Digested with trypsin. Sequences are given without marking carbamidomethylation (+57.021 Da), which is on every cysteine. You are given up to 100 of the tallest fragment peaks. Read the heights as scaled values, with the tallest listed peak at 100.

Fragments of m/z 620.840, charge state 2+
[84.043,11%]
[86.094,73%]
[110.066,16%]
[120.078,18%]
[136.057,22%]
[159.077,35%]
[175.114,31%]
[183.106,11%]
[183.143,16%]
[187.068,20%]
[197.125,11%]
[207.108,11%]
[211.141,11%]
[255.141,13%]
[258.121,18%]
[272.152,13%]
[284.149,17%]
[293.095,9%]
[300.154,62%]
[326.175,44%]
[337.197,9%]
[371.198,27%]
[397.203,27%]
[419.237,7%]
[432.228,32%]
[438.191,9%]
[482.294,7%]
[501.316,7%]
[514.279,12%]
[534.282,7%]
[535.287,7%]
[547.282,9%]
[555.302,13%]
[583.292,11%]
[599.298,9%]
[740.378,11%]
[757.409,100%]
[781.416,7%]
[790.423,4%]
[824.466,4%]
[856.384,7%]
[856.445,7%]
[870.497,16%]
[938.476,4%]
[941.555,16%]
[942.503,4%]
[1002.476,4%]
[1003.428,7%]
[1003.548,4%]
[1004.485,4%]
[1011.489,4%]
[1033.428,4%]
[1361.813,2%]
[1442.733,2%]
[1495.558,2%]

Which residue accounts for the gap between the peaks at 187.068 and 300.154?
A gap of 113.086 fits leucine or isoleucine (L/I), residue mass 113.084.

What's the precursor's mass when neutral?
1239.665 Da. Working: subtract the proton mass 1.00728 from the m/z, then multiply by 2.

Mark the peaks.
175.114 y1 +R | 432.228 y3 +AW | 547.282 y4 +D | 757.409 y6 +PL | 870.497 y7 +L | 941.555 y8 +A | 187.068 b2 +DA | 300.154 b3 +L | 371.198 b4 +A | 740.378 y6-17 | 159.077 a2 | 272.152 a3 | 326.175 internal PLD | 583.292 internal PLDAW | 86.094 imm(L/I)

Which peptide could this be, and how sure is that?
#1 DALALPLDAWR: 0.99